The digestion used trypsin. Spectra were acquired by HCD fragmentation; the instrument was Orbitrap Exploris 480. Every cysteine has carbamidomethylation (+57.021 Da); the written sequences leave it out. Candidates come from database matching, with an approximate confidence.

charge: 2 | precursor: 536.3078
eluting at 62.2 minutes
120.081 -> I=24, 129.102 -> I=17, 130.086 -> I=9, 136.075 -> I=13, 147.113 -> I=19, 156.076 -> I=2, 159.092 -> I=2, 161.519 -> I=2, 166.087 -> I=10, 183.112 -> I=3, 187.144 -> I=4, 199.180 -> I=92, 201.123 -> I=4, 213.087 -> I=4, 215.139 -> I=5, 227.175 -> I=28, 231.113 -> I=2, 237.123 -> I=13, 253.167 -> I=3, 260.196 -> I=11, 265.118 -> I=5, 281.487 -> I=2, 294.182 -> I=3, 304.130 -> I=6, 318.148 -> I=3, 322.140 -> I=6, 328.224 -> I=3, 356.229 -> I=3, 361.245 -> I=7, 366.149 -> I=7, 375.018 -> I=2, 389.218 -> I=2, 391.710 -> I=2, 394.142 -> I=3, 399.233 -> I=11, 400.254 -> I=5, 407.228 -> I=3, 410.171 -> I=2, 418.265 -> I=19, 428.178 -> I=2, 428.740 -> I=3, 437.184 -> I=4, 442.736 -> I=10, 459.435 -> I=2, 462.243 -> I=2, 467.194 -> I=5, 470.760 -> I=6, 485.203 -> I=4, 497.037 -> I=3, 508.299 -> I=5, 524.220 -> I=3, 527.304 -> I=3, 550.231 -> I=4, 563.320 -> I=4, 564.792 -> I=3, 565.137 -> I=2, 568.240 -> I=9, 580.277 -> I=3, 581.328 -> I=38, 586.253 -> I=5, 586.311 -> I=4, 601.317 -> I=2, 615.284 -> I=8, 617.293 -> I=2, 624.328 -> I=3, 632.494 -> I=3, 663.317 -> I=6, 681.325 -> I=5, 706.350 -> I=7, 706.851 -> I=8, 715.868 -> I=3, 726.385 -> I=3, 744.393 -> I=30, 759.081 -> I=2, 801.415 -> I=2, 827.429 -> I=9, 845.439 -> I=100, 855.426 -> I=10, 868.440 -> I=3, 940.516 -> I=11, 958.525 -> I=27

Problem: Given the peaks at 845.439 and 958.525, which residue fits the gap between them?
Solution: The gap is 113.086, which matches leucine or isoleucine (L/I), residue mass 113.084.

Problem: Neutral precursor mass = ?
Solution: Multiplying (m/z − 1.00728) by 2 gives a neutral mass of 1070.601 Da.

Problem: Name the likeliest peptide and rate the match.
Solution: ILTYYGTIK
Match probability: 99%

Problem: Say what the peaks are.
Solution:
845.439,y7
199.180,a2
581.328,y5
744.393,y6
227.175,b2
958.525,y8
147.113,y1
418.265,y4
129.102,y1-H2O
237.123,internal-TY-CO
136.075,immonium Y
260.196,y2
940.516,y8-H2O
827.429,y7-H2O
130.086,y1-NH3
361.245,y3
322.140,internal-YGT
304.130,internal-YGT-H2O
470.760,y8-H2O^2
265.118,internal-TY
400.254,y4-H2O
215.139,internal-LT
187.144,internal-LT-CO
485.203,internal-TYYG
563.320,y5-H2O
201.123,y4-NH3^2
527.304,precursor-H2O^2
726.385,y6-H2O
328.224,b3
410.171,internal-TYY-H2O
428.178,internal-TYY

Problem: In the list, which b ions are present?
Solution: b2 and b3.

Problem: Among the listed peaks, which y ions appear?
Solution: y1, y2, y3, y4, y5, y6, y7 and y8.

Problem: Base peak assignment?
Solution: That's y7 at m/z 845.439, in other words the last 7 residues (TYYGTIK), charge 1+.

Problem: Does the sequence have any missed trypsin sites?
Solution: No.